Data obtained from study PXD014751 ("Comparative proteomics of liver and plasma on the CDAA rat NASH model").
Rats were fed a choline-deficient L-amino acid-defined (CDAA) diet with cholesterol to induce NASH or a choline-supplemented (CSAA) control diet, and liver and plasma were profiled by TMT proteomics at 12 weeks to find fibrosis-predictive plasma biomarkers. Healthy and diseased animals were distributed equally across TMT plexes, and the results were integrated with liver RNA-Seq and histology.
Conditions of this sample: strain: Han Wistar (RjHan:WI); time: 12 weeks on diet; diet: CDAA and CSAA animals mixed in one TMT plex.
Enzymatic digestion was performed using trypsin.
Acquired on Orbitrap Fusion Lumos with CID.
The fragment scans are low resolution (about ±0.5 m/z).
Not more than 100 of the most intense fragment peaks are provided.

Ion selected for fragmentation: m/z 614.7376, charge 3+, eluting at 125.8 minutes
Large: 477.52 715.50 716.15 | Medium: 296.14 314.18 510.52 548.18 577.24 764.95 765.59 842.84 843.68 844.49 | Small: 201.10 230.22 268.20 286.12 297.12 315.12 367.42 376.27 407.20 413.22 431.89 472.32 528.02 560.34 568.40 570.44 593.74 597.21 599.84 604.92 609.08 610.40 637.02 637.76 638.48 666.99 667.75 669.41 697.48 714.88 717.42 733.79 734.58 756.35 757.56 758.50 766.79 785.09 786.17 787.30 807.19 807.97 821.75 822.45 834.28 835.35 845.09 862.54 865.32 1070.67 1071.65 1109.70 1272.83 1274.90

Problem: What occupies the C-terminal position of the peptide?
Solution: The residue is lysine (K).

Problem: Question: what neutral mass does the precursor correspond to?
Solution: Neutral mass = 3 × (m/z − 1.00728) = 1841.191 Da.

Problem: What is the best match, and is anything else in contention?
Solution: (ac)-ASIVPLK(tmt)EK(tmt)K(tmt)
Chance of being right: 99%
Next best: none

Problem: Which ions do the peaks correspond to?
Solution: 715.50 [y6++ or y2-H2O], 477.52 [y6+++], 577.24 [y9+++], 764.95 [y7++], 510.52 [y7+++], 314.18 [b3], 296.14 [b3-H2O], 548.18 [y8+++], 367.42 [y2++], 609.08 [parent-H2O+++], 413.22 [b4], 376.27 [y1], 286.12 [a3], 666.99 [y5++], 821.75 [y8++], 610.40 [y4++], 1109.70 [b8]

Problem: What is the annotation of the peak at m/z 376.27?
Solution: The ion at m/z 376.27 is y1, corresponding to the last residue (K), charge 1+.

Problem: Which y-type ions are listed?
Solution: y1, y2, y4, y5, y6, y7, y8 and y9.